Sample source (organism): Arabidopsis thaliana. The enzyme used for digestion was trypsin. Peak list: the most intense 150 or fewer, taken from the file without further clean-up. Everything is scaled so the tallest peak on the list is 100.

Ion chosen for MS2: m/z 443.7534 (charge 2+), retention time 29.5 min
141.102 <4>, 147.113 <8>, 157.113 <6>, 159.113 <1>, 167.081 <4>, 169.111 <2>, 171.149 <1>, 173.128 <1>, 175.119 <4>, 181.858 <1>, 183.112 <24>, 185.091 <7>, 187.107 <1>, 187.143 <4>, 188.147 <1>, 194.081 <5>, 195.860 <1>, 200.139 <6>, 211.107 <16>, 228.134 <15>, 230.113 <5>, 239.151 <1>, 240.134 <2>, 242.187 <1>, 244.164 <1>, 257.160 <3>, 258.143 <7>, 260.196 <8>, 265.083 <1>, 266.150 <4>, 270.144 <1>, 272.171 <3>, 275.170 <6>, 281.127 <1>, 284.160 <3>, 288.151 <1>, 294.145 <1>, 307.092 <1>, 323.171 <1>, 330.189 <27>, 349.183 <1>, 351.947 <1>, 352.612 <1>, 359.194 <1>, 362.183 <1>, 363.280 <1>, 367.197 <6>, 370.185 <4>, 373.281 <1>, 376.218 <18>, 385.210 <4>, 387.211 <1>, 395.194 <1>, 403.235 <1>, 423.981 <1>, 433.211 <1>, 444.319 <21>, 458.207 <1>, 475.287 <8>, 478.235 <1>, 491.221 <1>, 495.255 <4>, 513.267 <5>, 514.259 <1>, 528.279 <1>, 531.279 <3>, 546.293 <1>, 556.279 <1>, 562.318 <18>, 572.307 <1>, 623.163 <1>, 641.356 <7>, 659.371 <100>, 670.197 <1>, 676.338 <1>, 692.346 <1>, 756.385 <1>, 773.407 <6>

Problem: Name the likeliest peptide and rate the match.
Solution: LNPSVTQK (high, 99%)

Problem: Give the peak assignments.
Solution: 147.113 y1; 159.113 SV-CO internal; 167.081 PS-H2O internal; 185.091 PS internal; 187.107 SV internal; 200.139 a2; 211.107 b2-NH3; 228.134 b2; 230.113 TQ internal; 257.160 y2-H2O; 258.143 y2-NH3; 266.150 PSV-H2O internal; 275.170 y2; 284.160 PSV internal; 330.189 y6²⁺; 359.194 y3-NH3; 376.218 y3; 385.210 PSVT internal; 387.211 y7²⁺; 395.194 b4-NH3; 475.287 y4; 513.267 PSVTQ internal; 562.318 y5; 641.356 y6-H2O; 659.371 y6; 756.385 y7-NH3; 773.407 y7

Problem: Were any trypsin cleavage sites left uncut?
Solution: Zero.

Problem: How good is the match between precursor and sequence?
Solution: The calculated m/z equals 443.7533; accordingly, the error equals +0.3 ppm.

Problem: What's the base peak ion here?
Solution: The peak at m/z 659.371 belongs to y6, i.e. the last 6 residues (PSVTQK), charge 1+.